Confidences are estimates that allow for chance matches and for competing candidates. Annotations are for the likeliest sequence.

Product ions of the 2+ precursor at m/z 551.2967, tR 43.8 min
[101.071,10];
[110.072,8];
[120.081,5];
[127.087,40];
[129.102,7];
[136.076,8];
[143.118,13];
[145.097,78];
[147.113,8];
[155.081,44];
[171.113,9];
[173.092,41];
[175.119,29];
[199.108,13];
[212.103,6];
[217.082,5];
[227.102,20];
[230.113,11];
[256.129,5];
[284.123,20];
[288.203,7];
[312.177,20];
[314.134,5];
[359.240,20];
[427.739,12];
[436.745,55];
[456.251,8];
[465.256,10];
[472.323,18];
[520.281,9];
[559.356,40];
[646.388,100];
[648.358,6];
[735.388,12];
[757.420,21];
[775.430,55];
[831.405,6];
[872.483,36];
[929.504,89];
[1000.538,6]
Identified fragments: 175.119 -> y1, 288.203 -> y2, 359.240 -> y3, 472.323 -> y4, 559.356 -> y5, 646.388 -> y6, 775.430 -> y7, 872.483 -> y8, 436.745 -> y8^2, 929.504 -> y9, 465.256 -> y9^2, 1000.538 -> y10, 173.092 -> b2, 230.113 -> b3, 757.420 -> y7-H2O, 427.739 -> y8-H2O^2, 456.251 -> y9-H2O^2, 155.081 -> b2-H2O, 212.103 -> b3-H2O, 145.097 -> a2, 199.108 -> internal PE-CO, 217.082 -> internal ES, 227.102 -> internal PE, 284.123 -> internal GPE, 314.134 -> internal PES
Top candidate: TAGPESSLALR
How sure: 99%
Modified residues: none; Formula: C46H80N14O17; Calculated monoisotopic mass: 1100.5826 Da; Backbone bonds with an ion: 10 of 10; Source protein: Scavenger receptor cysteine-rich domain-containing protein DMBT1 (DMBT1, Q9UGM3); Taxon: Homo sapiens; Observed mass: 1100.579 Da; Stretches of unproven order: none

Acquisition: Sample origin: Homo sapiens. Experimental condition: material: saliva; clinical group: healthy; fraction: 6. Acquired with HCD fragmentation.